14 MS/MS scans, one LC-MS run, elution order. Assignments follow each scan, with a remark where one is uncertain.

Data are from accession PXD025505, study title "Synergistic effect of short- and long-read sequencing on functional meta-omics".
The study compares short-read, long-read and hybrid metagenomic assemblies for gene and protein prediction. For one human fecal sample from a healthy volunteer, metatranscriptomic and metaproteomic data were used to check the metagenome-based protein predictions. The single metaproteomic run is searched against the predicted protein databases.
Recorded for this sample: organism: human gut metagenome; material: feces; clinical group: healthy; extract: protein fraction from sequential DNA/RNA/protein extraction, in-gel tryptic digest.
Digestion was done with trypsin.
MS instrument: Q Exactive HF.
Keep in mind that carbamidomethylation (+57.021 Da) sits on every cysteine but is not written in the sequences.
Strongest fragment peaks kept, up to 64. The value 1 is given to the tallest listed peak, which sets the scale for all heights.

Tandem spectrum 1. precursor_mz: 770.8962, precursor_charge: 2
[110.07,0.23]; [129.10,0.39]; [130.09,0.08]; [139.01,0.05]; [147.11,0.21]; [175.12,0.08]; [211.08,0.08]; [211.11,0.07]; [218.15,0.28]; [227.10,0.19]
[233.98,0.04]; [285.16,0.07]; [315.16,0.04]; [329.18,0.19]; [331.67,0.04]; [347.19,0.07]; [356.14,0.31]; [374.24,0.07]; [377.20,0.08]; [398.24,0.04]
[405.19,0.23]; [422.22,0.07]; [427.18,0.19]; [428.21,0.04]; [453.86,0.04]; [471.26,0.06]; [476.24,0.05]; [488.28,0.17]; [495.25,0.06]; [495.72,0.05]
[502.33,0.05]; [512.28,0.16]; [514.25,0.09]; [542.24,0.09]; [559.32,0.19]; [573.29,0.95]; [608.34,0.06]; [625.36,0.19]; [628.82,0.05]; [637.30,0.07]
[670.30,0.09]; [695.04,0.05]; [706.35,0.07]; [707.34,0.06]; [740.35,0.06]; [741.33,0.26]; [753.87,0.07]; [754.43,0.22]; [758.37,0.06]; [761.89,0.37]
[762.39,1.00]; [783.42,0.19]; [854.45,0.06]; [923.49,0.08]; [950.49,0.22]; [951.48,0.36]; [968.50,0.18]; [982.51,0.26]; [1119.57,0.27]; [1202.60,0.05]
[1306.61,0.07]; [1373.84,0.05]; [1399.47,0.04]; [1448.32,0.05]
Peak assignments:
- y1+, 147.11
- y2+, 218.15
- y3+, 347.19
- y4+, 476.24
- y5+, 573.29
- y7+, 783.42
- y8+, 854.45
- y10+, 982.51
- y11+, 1119.57
- y12++, 628.82
- b3+, 285.16
- b4+, 422.22
- b8+, 758.37
- b9++, 428.21
- b10+, 968.50
- y1-H2O+, 129.10
- y1-NH3+, 130.09
- y3-H2O+, 329.18
- b4-NH3+, 405.19
- b5-NH3+, 542.24
- b7-NH3+, 670.30
- b8-H2O+, 740.35
- b8-NH3+, 741.33
- b10-H2O+, 950.49
- b10-NH3+, 951.48
- b13-NH3+, 1306.61
- prec-H2O++, 761.89
- prec-NH3++, 762.39
- internal PE, 227.10
- internal PEE, 356.14
- internal PEEA, 427.18
- immonium H, 110.07
Top hit: QGVHHGAAPIPEEAK (prob. 99%)
Error: -1.0 ppm
Precursor neutral mass: 1539.778 Da
Termini: one end was not made by the enzyme

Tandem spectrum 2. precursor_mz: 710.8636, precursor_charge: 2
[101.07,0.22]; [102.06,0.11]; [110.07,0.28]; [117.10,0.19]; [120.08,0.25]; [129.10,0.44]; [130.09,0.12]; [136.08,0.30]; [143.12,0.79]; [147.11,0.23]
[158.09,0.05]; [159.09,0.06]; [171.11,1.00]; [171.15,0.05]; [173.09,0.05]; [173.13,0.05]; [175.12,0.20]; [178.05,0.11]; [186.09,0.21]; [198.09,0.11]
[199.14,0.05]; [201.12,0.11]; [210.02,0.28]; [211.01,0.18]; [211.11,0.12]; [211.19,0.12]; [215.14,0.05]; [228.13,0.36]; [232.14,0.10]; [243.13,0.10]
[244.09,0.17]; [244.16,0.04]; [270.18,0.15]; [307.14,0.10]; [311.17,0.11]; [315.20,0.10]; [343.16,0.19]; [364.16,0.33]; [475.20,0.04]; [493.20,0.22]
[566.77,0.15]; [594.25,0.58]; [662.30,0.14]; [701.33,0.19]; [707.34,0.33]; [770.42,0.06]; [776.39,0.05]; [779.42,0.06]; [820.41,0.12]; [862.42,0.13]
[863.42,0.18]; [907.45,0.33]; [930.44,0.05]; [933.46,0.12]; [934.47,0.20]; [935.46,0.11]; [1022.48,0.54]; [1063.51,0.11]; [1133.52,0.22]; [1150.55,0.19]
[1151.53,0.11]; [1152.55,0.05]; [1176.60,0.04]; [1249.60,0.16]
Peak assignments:
- y1+, 147.11
- y2+, 307.14
- y3+, 364.16
- y4+, 493.20
- y5+, 594.25
- y6+, 707.34
- y7+, 820.41
- y8+, 907.45
- y9+, 1022.48
- y10+, 1150.55
- y11+, 1249.60
- b2+, 171.11
- b3+, 270.18
- y1-H2O+, 129.10
- y1-NH3+, 130.09
- y4-H2O+, 475.20
- y10-NH3+, 1133.52
- y10-H2O++, 566.77
- a2+, 143.12
- internal VV-CO, 171.15
- internal SL-CO, 173.13
- internal VV, 199.14
- internal SL, 201.12
- internal IT, 215.14
- internal VQ, 228.13
- internal QD, 244.09
- internal VQD, 343.16
- immonium Q, 101.07
- immonium E, 102.06
Top hit: AVVQDSLITEGCK as its M+1 isotope (prob. 99%)
Precursor neutral mass: 1419.713 Da (M+1 peak)

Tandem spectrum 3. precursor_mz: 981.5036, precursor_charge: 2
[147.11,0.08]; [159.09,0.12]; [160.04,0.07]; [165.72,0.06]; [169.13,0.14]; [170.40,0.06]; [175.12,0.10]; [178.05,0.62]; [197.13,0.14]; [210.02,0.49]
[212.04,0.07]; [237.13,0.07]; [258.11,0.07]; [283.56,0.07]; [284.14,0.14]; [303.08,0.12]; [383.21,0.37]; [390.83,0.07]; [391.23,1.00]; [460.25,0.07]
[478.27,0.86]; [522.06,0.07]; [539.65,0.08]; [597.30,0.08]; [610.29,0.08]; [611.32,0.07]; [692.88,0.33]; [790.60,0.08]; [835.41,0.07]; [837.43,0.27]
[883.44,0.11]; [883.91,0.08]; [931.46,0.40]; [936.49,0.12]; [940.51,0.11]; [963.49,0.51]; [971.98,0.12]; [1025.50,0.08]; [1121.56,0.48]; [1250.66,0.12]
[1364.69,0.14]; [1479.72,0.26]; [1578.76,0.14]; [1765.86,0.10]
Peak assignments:
- y1+, 175.12
- y5+, 610.29
- y7+, 837.43
- y8+, 936.49
- y10+, 1121.56
- y12+, 1364.69
- y13+, 1479.72
- y16++, 931.46
- b2+, 197.13
- b3+, 383.21
- b5+, 597.30
- b9+, 1025.50
- a2+, 169.13
- prec-H2O++, 971.98
- immonium W, 159.09
Top hit: VPWVDDKGQVQVNTGYR as its M+1 isotope (prob. 99%)
Precursor neutral mass: 1960.993 Da (M+1 peak)

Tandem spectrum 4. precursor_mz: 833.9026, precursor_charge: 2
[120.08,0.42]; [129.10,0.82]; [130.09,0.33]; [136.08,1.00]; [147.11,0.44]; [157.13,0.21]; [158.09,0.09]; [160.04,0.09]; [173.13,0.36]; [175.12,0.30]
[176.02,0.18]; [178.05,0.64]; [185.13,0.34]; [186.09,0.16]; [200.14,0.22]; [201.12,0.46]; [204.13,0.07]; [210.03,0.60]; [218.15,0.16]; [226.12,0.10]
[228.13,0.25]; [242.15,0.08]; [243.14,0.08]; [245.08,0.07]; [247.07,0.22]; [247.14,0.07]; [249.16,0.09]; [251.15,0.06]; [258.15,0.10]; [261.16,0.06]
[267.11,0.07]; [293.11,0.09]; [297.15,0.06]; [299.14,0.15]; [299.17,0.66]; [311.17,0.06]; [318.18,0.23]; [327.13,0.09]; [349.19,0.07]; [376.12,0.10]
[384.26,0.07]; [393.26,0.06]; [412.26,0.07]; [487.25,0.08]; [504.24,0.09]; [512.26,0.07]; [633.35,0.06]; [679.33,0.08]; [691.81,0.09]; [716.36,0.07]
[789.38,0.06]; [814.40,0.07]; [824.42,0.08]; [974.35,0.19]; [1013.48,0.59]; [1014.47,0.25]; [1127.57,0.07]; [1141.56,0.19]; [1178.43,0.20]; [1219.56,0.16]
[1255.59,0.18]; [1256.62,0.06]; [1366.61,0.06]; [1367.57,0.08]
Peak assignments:
- y1+, 147.11
- y2+, 261.16
- y3+, 318.18
- y7+, 824.42
- y11++, 691.81
- b6+, 679.33
- y1-H2O+, 129.10
- y1-NH3+, 130.09
- y2-H2O+, 243.14
- immonium Y, 136.08
Top hit: LGLHEEYTEYLGNK as its M+1 isotope (prob. 60%) or anything else (prob. 40%)
Precursor neutral mass: 1665.791 Da (M+1 peak)

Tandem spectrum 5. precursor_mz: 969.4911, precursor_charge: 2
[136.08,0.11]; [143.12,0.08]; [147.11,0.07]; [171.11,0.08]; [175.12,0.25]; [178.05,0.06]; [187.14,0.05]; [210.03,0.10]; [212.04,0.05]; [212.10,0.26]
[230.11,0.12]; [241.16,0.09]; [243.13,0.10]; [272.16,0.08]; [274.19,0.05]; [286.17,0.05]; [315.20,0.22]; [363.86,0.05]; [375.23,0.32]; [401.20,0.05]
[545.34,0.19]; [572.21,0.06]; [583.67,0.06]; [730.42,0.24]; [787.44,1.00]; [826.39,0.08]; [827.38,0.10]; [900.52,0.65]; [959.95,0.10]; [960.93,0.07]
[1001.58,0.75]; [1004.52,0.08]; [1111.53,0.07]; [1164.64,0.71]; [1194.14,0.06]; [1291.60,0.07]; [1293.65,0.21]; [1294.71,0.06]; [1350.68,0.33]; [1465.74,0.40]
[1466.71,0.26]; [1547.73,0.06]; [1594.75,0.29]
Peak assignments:
- y1+, 175.12
- y2+, 274.19
- y3+, 375.23
- y5+, 545.34
- y7+, 730.42
- y8+, 787.44
- y9+, 900.52
- y10+, 1001.58
- y11+, 1164.64
- y12+, 1293.65
- y13+, 1350.68
- y14+, 1465.74
- y15+, 1594.75
- b3+, 230.11
- b3-H2O+, 212.10
- internal GL-CO, 143.12
- internal GL, 171.11
- internal LE, 243.13
- internal TGL, 272.16
- internal TGLE, 401.20
- immonium Y, 136.08
Top hit: ATGLEDGEYTLGGQAVTVR as its M+1 isotope (prob. 99%)
Precursor neutral mass: 1936.968 Da (M+1 peak)

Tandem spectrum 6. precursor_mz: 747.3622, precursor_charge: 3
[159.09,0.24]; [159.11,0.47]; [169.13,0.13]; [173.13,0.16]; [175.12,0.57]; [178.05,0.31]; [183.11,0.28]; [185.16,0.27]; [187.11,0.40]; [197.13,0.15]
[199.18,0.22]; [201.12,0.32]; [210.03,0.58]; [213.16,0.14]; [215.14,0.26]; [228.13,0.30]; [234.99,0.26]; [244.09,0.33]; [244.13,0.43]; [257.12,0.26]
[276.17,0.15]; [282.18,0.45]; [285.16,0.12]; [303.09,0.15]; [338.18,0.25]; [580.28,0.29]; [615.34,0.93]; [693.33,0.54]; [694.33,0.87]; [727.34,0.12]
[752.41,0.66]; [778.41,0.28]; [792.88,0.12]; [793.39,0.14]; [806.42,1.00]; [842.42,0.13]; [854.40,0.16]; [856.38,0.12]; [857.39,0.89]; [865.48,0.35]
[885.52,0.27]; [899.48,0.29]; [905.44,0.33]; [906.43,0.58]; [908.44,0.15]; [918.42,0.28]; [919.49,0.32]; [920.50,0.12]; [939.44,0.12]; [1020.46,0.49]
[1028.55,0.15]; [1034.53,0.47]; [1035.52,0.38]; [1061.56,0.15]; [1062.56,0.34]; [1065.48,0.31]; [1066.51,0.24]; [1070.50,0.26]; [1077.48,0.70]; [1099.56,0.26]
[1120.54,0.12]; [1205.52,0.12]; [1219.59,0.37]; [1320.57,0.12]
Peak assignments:
- y1+, 175.12
- y2+, 338.18
- y4+, 580.28
- y5+, 694.33
- y6+, 857.39
- y7+, 1020.46
- y8+, 1077.48
- y9+, 1205.52
- y10+, 1320.57
- b5+, 693.33
- b6+, 806.42
- b7+, 919.49
- b8+, 1034.53
- b10+, 1219.59
- b4-NH3++, 257.12
Top hit: FRPEYIIDQGYYNNQYR as its M+1 isotope (prob. 99%)
Precursor neutral mass: 2239.065 Da (M+1 peak)

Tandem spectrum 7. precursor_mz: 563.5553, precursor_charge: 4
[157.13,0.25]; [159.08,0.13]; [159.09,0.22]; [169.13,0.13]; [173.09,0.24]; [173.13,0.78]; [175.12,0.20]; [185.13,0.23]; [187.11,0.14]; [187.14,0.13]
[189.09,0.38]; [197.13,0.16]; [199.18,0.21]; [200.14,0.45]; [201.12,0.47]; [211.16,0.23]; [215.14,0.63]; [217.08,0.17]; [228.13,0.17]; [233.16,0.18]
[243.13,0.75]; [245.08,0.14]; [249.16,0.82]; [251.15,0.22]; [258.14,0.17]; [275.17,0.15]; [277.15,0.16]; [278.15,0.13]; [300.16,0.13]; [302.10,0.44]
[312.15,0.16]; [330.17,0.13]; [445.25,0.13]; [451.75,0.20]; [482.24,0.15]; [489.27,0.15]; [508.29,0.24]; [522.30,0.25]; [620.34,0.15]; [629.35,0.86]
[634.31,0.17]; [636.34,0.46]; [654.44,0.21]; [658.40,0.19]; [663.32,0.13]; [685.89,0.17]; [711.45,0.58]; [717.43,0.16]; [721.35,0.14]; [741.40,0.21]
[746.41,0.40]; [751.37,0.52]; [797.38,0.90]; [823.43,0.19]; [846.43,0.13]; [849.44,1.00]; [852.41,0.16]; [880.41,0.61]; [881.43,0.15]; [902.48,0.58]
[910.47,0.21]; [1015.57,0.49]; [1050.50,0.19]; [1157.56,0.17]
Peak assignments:
- y2+, 275.17
- y4+, 489.27
- y6+, 746.41
- y8+, 902.48
- y8++, 451.75
- y9+, 1015.57
- y9++, 508.29
- y11++, 629.35
- y12++, 685.89
- b2+, 159.08
- b5+, 522.30
- b6+, 636.34
- b7+, 751.37
- b8+, 880.41
- y2-NH3+, 258.14
- a8+, 852.41
Top hit: GTLHLNDELEILGVKEDVQK as its M+1 isotope (prob. 99%)
Precursor neutral mass: 2250.192 Da (M+1 peak)

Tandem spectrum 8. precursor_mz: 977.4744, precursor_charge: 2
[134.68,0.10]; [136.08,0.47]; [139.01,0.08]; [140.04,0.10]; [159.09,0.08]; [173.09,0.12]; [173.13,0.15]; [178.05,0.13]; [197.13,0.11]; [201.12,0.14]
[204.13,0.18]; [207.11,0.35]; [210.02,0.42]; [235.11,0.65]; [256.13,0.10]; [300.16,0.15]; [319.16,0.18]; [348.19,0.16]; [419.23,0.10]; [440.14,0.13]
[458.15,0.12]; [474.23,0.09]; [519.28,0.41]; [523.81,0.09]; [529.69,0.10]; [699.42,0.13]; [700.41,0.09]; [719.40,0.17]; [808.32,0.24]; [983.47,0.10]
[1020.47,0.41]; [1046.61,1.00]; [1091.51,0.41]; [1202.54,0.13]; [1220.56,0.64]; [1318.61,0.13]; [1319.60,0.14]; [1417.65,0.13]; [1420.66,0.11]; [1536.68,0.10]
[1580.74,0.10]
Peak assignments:
- y2+, 204.13
- y3+, 319.16
- y5+, 519.28
- y7+, 719.40
- y10+, 1020.47
- y11+, 1091.51
- y12+, 1220.56
- y14+, 1420.66
- b2+, 235.11
- b3+, 348.19
- b4+, 419.23
- b15+, 1536.68
- y12-H2O+, 1202.54
- b14-H2O+, 1417.65
- a2+, 207.11
- internal TV-CO, 173.13
- internal TV, 201.12
- internal LAD, 300.16
- immonium Y, 136.08
Top hit: YALADTVT[Formyl]AGEDSITVDGK (prob. 90%)
Error: +6.5 ppm
Precursor neutral mass: 1952.934 Da

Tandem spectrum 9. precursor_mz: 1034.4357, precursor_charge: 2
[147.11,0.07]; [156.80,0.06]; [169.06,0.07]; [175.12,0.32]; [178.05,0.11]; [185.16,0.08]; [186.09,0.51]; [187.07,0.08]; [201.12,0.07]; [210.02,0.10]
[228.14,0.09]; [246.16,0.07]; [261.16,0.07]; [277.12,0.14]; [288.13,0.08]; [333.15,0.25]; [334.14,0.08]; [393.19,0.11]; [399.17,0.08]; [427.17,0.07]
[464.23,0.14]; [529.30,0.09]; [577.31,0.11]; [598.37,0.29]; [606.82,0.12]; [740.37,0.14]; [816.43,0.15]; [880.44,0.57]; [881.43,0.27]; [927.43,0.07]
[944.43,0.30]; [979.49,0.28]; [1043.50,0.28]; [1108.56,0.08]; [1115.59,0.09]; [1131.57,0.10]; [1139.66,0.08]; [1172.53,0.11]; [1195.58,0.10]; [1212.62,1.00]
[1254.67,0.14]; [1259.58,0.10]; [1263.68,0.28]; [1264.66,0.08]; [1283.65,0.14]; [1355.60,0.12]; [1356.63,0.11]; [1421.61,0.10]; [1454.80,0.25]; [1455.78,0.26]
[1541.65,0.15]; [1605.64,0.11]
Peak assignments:
- y1+, 175.12
- y3+, 393.19
- y4+, 464.23
- y5+, 577.31
- y6+, 740.37
- y8+, 944.43
- y9+, 1043.50
- y10+, 1172.53
- y11+, 1259.58
- y14+, 1605.64
- b2+, 186.09
- b3+, 333.15
- y8-CH4SO+, 880.44
- y11-CH4SO+, 1195.58
- y12-CH4SO+, 1355.60
- b2-NH3+, 169.06
- internal FEG, 334.14
Top hit: ANFEGECSEVGM[Oxidation]YLAMSR as its M+1 isotope (prob. 99%)
Precursor neutral mass: 2066.857 Da (M+1 peak)

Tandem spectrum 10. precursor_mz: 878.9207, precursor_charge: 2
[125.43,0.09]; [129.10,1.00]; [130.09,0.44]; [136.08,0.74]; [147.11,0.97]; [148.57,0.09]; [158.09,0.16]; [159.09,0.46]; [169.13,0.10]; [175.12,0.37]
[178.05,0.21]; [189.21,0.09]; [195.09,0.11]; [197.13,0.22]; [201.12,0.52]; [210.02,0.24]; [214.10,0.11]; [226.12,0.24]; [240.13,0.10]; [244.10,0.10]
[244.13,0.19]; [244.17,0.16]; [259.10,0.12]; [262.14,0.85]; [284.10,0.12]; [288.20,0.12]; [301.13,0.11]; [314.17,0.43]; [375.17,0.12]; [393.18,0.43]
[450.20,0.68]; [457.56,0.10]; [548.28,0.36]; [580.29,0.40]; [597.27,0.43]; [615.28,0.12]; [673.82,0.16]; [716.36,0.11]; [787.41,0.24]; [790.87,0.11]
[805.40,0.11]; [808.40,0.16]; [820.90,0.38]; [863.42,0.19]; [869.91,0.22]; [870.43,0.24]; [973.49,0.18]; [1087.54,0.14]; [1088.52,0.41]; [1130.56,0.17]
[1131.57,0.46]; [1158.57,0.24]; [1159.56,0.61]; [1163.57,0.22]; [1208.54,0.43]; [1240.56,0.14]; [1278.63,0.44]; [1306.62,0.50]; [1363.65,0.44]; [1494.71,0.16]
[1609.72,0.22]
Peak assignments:
- y1+, 147.11
- y2+, 262.14
- y3+, 393.18
- y4+, 450.20
- y5+, 597.27
- y11+, 1208.54
- y14++, 820.90
- b4+, 548.28
- b6+, 716.36
- b7+, 787.41
- b8+, 973.49
- b9+, 1088.52
- b10+, 1159.56
- b10++, 580.29
- b11+, 1306.62
- b12+, 1363.65
- b13+, 1494.71
- b14+, 1609.72
- y1-H2O+, 129.10
- y1-NH3+, 130.09
- y2-H2O+, 244.13
- y3-H2O+, 375.17
- b12-NH3++, 673.82
- a2+, 201.12
- a11+, 1278.63
- prec-NH3++, 869.91
- internal PAA, 240.13
- immonium Y, 136.08
- immonium W, 159.09
Top hit: DIYRPAAWN[Deamidated]AFGMDK as its M+1 isotope (prob. 90%)
Precursor neutral mass: 1755.827 Da (M+1 peak)

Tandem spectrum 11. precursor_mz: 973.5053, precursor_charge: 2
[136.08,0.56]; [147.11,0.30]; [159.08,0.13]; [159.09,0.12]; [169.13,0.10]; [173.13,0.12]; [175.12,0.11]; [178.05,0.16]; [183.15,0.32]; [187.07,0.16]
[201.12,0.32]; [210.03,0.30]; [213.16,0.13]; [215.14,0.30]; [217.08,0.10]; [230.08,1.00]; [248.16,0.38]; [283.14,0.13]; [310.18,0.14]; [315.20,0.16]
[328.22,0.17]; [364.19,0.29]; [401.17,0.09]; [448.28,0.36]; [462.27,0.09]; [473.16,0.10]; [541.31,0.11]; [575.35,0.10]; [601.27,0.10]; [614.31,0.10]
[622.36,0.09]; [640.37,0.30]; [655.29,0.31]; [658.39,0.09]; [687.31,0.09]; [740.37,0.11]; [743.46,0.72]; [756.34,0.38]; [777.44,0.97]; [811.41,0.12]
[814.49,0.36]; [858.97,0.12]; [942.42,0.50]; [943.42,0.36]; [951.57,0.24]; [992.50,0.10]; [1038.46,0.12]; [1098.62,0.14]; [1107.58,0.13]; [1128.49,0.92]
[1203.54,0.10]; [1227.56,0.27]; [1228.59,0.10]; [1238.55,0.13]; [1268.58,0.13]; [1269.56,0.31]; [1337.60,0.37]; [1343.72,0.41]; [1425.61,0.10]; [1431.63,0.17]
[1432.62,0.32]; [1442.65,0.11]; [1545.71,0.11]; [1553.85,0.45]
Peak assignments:
- y1+, 147.11
- y2+, 248.16
- y4+, 448.28
- y7+, 743.46
- y8+, 814.49
- y9+, 951.57
- y10+, 1098.62
- y13+, 1343.72
- y15+, 1553.85
- y15++, 777.44
- y16++, 858.97
- b2+, 230.08
- b11+, 1203.54
- y10-NH3++, 541.31
- b4-NH3+, 473.16
- immonium Y, 136.08
Top hit: NN[Deamidated]YPIGSTFHAPVVSLTK (prob. 75%) or N[Deamidated]NYPIGSTFHAPVVSLTK (prob. 15%)
Precursor neutral mass: 1944.996 Da

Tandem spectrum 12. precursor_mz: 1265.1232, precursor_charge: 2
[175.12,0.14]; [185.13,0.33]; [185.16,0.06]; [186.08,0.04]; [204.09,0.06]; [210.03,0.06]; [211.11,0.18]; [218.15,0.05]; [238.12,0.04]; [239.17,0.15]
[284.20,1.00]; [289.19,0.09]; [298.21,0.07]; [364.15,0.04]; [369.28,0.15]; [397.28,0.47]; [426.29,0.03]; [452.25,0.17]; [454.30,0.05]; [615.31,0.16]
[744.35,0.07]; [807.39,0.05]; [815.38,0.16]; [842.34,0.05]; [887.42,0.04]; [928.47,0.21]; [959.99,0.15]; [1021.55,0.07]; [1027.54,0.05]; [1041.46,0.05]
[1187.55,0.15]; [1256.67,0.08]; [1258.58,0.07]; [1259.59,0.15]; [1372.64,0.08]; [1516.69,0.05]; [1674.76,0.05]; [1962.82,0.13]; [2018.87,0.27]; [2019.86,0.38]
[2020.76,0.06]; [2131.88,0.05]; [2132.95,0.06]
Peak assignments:
- y2+, 218.15
- y3+, 289.19
- y4+, 452.25
- y5+, 615.31
- y6+, 744.35
- y7+, 815.38
- y8+, 928.47
- y9+, 1027.54
- y12+, 1372.64
- y15+, 1674.76
- y19+, 2018.87
- b2+, 185.13
- b3+, 284.20
- b4+, 397.28
- a4+, 369.28
- internal AEY, 364.15
- y19+ isotope, 2019.86
Top hit: ALVIIGGDDSNTNACVLAEYYAAK as its M+1 isotope (prob. 90%) or ALVIIGGDDSN[Deamidated]TNACVLAEYYAAK (prob. 10%)
Deamidation and a 13C precursor both add about 1 Da.
Precursor neutral mass: 2528.232 Da (M+1 peak)

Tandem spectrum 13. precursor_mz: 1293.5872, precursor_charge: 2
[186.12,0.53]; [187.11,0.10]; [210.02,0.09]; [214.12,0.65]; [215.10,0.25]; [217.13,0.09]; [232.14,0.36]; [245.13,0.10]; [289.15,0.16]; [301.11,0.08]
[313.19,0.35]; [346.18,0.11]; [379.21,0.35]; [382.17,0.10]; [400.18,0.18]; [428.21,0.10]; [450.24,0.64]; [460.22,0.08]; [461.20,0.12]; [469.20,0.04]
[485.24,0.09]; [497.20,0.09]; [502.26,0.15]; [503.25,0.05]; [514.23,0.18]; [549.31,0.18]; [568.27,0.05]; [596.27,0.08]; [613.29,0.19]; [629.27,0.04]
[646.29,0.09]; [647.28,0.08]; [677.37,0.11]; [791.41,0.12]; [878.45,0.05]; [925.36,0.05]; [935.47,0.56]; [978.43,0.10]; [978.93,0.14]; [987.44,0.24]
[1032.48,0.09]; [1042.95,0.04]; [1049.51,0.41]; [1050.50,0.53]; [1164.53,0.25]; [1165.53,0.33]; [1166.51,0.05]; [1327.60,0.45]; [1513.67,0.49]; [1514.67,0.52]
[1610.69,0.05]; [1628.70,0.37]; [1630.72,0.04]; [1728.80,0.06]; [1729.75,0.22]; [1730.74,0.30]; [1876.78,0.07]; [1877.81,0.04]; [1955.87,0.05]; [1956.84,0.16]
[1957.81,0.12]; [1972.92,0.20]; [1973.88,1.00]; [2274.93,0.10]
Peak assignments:
- y2+, 232.14
- y3+, 379.21
- y4+, 450.24
- y5+, 549.31
- y6+, 677.37
- y7+, 791.41
- y8+, 878.45
- y9+, 935.47
- y10+, 1049.51
- y11+, 1164.53
- y12+, 1327.60
- y13+, 1513.67
- y14+, 1628.70
- y15+, 1729.75
- y17+, 1973.88
- y17++, 987.44
- b2+, 214.12
- b3+, 313.19
- b4+, 428.21
- b5+, 485.24
- b6+, 613.29
- y10-NH3+, 1032.48
- y14-H2O+, 1610.69
- y17-H2O+, 1955.87
- y17-NH3+, 1956.84
- y17-H2O++, 978.43
- y17-NH3++, 978.93
- y18-NH3++, 1042.95
- b6-NH3+, 596.27
- a2+, 186.12
- internal VD-CO, 187.11
- internal VD, 215.10
- internal PF-CO, 217.13
- internal PF, 245.13
- internal DGQ, 301.11
- internal PFT, 346.18
- internal VDGQ, 400.18
- internal PFTN[Deamidated], 461.20
- internal PFTN[Deamidated]W, 647.28
- y11+ isotope, 1165.53
- y13+ isotope, 1514.67
- y15+ isotope, 1730.74
Top hit: NVVDGQPFTN[Deamidated]WYDNGSNQVAFGR (prob. 98%)
Error: +1.1 ppm
Precursor neutral mass: 2585.160 Da

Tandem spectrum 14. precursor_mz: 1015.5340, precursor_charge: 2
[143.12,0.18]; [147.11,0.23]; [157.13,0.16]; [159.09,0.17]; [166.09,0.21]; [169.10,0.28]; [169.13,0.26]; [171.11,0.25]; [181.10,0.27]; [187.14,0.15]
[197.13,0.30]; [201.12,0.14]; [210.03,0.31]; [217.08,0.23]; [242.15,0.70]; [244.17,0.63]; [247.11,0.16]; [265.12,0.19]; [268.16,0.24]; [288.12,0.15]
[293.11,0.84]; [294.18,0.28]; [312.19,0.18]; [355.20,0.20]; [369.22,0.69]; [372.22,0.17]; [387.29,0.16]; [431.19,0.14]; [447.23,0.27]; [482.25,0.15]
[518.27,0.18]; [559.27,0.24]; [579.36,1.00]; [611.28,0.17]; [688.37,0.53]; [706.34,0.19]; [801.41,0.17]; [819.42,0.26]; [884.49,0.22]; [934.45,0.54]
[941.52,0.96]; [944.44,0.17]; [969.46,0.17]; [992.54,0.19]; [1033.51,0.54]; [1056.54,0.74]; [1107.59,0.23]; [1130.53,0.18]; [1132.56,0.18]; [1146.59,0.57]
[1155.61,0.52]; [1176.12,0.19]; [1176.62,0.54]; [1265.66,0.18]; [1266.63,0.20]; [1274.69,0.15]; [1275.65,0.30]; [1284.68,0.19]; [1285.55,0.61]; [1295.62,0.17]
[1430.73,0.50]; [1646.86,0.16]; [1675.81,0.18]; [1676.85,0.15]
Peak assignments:
- y1+, 147.11
- y3+, 447.23
- y4+, 518.27
- y6+, 688.37
- y8+, 884.49
- y9+, 941.52
- y10+, 1056.54
- y11+, 1155.61
- y13+, 1430.73
- b2+, 217.08
- b3+, 288.12
- y12-NH3+, 1266.63
- internal GLA, 242.15
- internal PTL-H2O, 294.18
- internal PTL, 312.19
- immonium W, 159.09
Top hit: SEAPTLFQVN[Deamidated]GPVGLANWK as its M+1 isotope (prob. 90%)
Precursor neutral mass: 2029.053 Da (M+1 peak)